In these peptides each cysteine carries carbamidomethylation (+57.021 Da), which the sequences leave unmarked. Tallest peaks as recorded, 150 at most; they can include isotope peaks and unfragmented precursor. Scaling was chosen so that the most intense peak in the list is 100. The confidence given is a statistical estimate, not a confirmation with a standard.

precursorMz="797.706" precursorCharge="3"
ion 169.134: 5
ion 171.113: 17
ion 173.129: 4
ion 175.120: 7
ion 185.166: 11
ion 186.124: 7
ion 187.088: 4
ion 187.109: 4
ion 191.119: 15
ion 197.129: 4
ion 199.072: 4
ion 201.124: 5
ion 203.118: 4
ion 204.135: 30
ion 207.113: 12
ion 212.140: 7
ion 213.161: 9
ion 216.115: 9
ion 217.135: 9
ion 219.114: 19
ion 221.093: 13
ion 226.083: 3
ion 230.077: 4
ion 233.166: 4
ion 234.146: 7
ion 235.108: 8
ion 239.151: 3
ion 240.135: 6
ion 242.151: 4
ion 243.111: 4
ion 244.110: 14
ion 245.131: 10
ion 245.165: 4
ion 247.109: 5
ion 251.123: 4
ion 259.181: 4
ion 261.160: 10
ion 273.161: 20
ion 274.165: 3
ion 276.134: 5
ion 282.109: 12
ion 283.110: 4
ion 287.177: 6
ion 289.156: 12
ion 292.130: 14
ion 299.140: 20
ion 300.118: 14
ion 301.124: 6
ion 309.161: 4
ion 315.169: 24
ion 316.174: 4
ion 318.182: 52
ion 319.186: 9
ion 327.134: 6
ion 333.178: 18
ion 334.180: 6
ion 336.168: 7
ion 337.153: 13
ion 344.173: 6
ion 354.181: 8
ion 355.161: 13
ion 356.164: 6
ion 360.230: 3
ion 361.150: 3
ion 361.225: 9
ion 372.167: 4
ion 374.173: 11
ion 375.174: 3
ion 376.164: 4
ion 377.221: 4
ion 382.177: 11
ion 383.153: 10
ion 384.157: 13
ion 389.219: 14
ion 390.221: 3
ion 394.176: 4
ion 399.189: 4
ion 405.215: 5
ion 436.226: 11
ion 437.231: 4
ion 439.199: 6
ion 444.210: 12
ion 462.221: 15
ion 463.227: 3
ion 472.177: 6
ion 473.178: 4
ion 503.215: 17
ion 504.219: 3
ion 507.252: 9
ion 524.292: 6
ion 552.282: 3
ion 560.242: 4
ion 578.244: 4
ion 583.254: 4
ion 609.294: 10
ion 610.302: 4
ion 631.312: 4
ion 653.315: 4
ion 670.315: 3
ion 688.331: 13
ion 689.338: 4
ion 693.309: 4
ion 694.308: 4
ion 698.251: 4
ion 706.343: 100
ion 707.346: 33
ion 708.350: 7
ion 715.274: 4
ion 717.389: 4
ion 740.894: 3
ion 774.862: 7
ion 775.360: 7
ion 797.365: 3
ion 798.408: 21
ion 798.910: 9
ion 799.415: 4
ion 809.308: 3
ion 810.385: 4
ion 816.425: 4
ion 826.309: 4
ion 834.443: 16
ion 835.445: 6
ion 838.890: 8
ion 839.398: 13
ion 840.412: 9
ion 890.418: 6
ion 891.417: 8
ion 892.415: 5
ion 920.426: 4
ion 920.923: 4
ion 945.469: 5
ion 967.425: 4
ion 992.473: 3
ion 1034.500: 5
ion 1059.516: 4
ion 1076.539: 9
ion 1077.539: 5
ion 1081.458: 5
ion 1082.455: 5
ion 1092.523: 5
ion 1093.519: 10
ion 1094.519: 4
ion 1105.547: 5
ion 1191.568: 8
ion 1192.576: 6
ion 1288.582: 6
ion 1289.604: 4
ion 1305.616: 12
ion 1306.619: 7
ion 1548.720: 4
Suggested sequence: GLFAYYGAGWNDNQKPFEEGK 0.99
PTMs: none | Share of listed intensity explained: 51% | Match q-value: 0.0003 | Neutral mass: 2390.096 Da | Order not fixed by the main ion series: G1-L2, G9-W10, N13-Q14, G20-K21
Ion assignments: y6 (706.343) | b3 (318.182) | y6 13C (707.346) | y2 (204.135) | y3-H2O (315.169) | y3 (333.178) | b2 (171.113) | internal-PFEE (503.215) | y7 (834.443) | y4 (462.221) | b4 (389.219) | internal-YGA (292.130) | internal-YYG (384.157) | y15²⁺ 13C (839.398) | y6-H2O (688.331) | y11 (1305.616) | y4-H2O (444.210) | internal-PFE (374.173) | internal-FAY (382.177) | y5 (609.294) | y9 (1076.539) | b3 13C (319.186) | a4 (361.225) | y15²⁺ (838.890) | y10 (1191.568) | y11 13C (1306.619) | y6 13C2 (708.350) | y2-H2O (186.124) | y13²⁺ 13C (775.360) | y13²⁺ (774.862) | y7 13C (835.445) | y11-NH3 (1288.582) | y3 13C (334.180) | y10 13C (1192.576) | a5 (524.292) | internal-PFE-H2O (356.164) | internal-NDNQ (472.177) | y9 13C (1077.539) | y8-NH3 (945.469) | y7-H2O (816.425) | y16²⁺ (920.426) | y16²⁺ 13C (920.923) | y14²⁺ (810.385) | internal-GWND (473.178) | y13 (1548.720) | y11²⁺ (653.315) | y3-H2O 13C (316.174) | internal-GAGW (372.167) | y9-NH3 (1059.516) | y6-H2O 13C (689.338) | y5 13C (610.302) | y2-NH3 (187.109) | internal-PFE 13C (375.174) | b5 (552.282) | b4 13C (390.221) | internal-PFEE 13C (504.219) | y4 13C (463.227)

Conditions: Digestion of the proteins employed trypsin. Fragmentation by HCD; spectra measured on Q Exactive.